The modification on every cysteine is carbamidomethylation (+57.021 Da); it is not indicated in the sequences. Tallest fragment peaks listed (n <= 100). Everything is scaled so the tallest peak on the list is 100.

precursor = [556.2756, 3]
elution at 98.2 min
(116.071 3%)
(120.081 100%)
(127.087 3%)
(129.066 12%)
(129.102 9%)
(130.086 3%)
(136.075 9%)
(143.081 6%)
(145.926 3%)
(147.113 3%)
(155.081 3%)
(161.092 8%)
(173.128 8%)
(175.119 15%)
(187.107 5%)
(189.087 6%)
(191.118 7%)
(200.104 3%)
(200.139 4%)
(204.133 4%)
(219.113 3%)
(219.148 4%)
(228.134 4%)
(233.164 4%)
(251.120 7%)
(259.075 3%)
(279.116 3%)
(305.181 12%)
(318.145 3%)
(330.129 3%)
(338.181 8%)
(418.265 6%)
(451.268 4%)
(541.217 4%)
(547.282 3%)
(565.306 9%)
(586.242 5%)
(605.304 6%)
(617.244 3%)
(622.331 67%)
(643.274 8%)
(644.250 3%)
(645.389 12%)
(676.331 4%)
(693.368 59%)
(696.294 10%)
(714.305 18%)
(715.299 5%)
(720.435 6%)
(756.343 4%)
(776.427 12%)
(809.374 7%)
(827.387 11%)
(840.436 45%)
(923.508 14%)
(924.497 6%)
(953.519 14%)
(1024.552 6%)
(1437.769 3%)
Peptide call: GAAGGEEAALFAGNLYR - high, 99%
PTMs: none
Monoisotopic mass: 1665.8111 Da
Backbone bonds with an ion: 11 of 16
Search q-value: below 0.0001
From protein: Peptide chain release factor 1 (prfA, A0ABM5M258)
Protein positions: 116-132
Organism: Bacillus atrophaeus
Observed mass: 1665.805 Da
Order taken from the database: G1-A2, G4-A8
Interpreted peaks: [(120.08, "Imm-F"), (129.07, "b2"), (136.08, "Imm-Y"), (143.08, "internal-AA"), (175.12, "y1"), (191.12, "internal-FA-CO"), (200.10, "b3"), (200.14, "internal-NL-CO"), (219.11, "internal-FA"), (228.13, "internal-NL"), (330.13, "internal-EEA"), (338.18, "y2"), (451.27, "y3"), (565.31, "y4"), (605.30, "y5-NH3"), (622.33, "y5"), (643.27, "b8"), (693.37, "y6"), (696.29, "b9-H2O"), (714.31, "b9"), (809.37, "b10-H2O"), (827.39, "b10"), (840.44, "y7"), (953.52, "y8"), (1024.55, "y9")]

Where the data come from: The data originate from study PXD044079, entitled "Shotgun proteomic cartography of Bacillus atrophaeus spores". organism=Bacillus atrophaeus ATCC 9372. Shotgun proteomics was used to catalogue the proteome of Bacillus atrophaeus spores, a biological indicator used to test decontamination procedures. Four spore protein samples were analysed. Sample details: strain: ATCC 9372; material: spores; extract: SDS-PAGE single band, trypsin digest. enzyme=trypsin. Note that the instrument was Q Exactive HF.